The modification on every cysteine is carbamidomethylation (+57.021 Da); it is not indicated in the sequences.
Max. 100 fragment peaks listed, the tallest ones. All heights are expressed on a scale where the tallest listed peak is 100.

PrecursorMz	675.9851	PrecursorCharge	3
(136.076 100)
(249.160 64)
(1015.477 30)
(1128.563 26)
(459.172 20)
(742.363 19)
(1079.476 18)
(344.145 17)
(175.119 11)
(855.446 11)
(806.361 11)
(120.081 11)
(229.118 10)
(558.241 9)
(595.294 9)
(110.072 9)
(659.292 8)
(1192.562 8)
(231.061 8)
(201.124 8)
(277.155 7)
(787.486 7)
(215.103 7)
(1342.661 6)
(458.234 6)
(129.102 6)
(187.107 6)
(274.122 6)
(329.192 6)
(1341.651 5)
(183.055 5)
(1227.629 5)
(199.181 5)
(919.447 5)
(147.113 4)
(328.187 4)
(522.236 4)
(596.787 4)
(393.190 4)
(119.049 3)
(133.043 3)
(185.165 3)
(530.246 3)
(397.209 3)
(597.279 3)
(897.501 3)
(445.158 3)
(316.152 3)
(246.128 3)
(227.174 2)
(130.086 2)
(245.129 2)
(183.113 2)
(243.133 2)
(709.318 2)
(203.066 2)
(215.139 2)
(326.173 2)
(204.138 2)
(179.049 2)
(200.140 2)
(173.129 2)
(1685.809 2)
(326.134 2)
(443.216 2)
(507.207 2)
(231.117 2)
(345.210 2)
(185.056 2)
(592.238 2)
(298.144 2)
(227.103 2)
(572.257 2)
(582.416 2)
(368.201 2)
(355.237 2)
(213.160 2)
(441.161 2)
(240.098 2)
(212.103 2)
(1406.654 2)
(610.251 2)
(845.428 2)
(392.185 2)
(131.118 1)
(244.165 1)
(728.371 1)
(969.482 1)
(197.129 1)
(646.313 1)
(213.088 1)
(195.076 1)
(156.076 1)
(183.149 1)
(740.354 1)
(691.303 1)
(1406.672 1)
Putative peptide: YIDDIDVLCIFHEAM[Oxidation]R (prob. 0.99)
Modifications: oxidation on M15 | Chemical formula: C89H136N22O28S2 | Precursor error: -0.1 ppm | Explained intensity: 79% | Order not fixed by the main ion series: Y1-I2, A14-M15
Assignments:
110.072: H immonium
120.081: F immonium
133.043: C(cam) immonium
136.076: Y immonium
175.119: y1
185.165: internal VL-CO
187.107: internal DV-CO
201.124: internal ID-CO
203.066: internal DD-CO
213.160: internal VL
215.103: internal DV
229.118: internal ID
231.061: internal DD
246.128: internal LC-CO
249.160: a2
274.122: internal LC
277.155: b2
328.187: internal IDV
329.192: y3-CH4SO
344.145: internal IDD
392.185: b3
393.190: y3
443.216: internal DIDV
458.234: y4-CH4SO
459.172: internal DDID
507.207: b4
522.236: y4
595.294: y5-CH4SO
596.787: y9^2
646.313: y10^2
659.292: y5
742.363: y6-CH4SO
806.361: y6
855.446: y7-CH4SO
919.447: y7
1015.477: y8-CH4SO
1079.476: y8
1128.563: y9-CH4SO
1192.562: y9
1227.629: y10-CH4SO
1342.661: y11-CH4SO
1406.654: y11

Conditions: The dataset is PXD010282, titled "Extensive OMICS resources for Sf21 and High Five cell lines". Species in the dataset: Spodoptera frugiperda and Trichoplusia ni. The sample: strain: Sf21; material: cells; extract: tryptic peptides, high pH reversed-phase prefractionated; method: MaxQuant Andromeda peak list, HCD FTMS. The enzyme used for digestion was trypsin. The peak lists were processed by MaxQuant, which moves fragments of known charge to their 1+ m/z.